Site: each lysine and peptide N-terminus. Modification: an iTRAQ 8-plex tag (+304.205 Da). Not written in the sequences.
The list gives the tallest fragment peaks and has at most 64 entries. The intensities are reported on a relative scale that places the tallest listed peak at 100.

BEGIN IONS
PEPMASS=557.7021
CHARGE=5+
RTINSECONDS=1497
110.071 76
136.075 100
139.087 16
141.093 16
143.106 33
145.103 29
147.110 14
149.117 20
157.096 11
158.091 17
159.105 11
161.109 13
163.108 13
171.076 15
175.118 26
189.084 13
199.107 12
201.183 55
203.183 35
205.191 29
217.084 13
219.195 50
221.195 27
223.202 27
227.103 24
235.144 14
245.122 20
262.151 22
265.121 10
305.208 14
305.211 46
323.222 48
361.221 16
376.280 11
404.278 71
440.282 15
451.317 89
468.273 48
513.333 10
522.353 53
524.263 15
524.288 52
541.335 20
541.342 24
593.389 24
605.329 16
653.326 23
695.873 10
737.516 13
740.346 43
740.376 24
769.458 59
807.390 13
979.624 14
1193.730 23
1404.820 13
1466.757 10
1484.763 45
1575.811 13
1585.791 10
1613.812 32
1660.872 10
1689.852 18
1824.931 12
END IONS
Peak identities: 451.32 = y1, 522.35 = y2, 593.39 = y3, 1660.87 = y12, 404.28 = b1, 541.34 = b2, 769.46 = b4, 695.87 = b10++, 1575.81 = b12, 1689.85 = b13, 376.28 = a1, 110.07 = imm H, 136.08 = imm Y, 305.21 = intact tag
Suggested sequence: VHLDIQGGEHANNYPEIAAK
Assignment confidence: very high, 99%
Mods: only the fixed ones; Chemical formula: C109[13C]14H194N34[15N]2O37; Theoretical neutral mass: 2783.4816 Da; Error: -2.7 ppm; Intensity explained: 35%; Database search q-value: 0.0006; Protein: GOLD domain-containing protein (TMED4, A0ABI7XRY0); Protein's organism: Felis catus; Order not shown by the fragments: L3-D4, I5-G8, E9-H10, A11-N12, Y14-I17

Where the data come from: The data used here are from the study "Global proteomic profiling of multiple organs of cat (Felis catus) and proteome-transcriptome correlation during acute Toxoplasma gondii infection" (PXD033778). Species of origin: Felis catus. Conditions of this sample: time: 7 days post-infection. The sample was digested using trypsin. Recorded on TripleTOF 5600.